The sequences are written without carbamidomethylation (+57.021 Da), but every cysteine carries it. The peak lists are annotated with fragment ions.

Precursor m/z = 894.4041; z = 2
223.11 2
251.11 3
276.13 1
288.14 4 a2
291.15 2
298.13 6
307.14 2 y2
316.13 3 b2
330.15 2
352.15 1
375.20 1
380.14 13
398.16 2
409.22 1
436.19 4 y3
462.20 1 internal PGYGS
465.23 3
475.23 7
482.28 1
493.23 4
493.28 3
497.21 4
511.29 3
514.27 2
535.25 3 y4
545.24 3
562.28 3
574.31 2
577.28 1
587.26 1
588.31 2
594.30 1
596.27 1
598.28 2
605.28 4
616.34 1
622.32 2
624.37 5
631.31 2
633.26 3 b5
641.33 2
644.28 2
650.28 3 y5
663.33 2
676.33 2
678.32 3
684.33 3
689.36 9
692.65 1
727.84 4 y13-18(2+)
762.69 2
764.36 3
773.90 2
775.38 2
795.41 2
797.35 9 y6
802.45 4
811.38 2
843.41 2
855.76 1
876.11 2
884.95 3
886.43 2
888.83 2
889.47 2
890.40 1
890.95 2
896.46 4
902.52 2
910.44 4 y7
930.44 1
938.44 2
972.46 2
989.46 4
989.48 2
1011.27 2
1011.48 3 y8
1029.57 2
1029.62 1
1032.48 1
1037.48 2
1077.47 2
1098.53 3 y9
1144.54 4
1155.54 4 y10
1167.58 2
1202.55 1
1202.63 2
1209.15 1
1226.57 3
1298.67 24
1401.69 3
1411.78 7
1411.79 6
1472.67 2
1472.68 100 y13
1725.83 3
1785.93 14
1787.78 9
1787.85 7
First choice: EWPGYGSTLFDVECK, 0.99
Mods: only the fixed ones
Calculated mass: 1786.7872 Da
Bonds covered: 10 of 14
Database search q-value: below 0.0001
Protein's organism: Mus musculus
Measured neutral mass: 1786.794 Da

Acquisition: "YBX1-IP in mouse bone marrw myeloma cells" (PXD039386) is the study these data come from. The analysed material came from Mus musculus. Recorded for this sample: material: bone marrow myeloma cells; treatment: immunoprecipitation with anti-YBX1 antibody; extract: YBX1 immunoprecipitate, in-gel trypsin digest. The peptides result from digestion with trypsin. Spectra were recorded on Q Exactive HF using CID fragmentation.